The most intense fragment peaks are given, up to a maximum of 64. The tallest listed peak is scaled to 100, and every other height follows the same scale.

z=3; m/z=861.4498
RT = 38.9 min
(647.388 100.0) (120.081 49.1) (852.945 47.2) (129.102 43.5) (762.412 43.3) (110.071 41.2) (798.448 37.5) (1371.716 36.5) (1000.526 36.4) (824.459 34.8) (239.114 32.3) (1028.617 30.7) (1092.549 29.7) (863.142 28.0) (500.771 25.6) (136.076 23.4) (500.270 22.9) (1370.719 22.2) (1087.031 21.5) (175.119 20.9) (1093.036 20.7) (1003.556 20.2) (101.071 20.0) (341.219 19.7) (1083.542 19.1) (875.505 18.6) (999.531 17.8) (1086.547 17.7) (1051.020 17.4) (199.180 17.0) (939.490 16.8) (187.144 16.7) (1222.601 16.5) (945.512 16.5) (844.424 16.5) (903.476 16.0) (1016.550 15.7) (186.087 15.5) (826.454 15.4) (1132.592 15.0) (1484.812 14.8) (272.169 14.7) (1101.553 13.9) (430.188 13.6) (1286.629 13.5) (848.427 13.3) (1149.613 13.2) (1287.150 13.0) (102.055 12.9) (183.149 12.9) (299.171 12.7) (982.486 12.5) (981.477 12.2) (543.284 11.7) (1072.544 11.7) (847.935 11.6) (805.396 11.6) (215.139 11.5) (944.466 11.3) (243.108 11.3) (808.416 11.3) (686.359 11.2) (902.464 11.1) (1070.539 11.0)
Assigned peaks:
175.119  y1
272.169  y2
543.284  y5
824.459  y8
939.490  y9
186.087  b2
243.108  b3
102.055  Imm-E
Best match: NAGVITSGTITETGLDLDPAIDGVPR
Confidence: strong
Modified residues: none
Formula: C110H184N30O41
Calculated mass: 2581.3235 Da
Matched intensity: 10%
Protein: Lipoprotein (Amuc_0341, B2UMX4)
Residues: 116-141
Taxon: Akkermansia muciniphila
Order taken from the database: N1-A2, V4-L17, P19-I21, D22-V24

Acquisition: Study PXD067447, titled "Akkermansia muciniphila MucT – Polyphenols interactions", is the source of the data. Derived from Akkermansia muciniphila ATCC BAA-835. Sample conditions: strain: MucT (ATCC BAA-835); material: cells; medium: basal medium; treatment: vehicle control; time: 21 h. Proteolysis: trypsin. Fragment spectra were generated by HCD and measured on Orbitrap Exploris 480.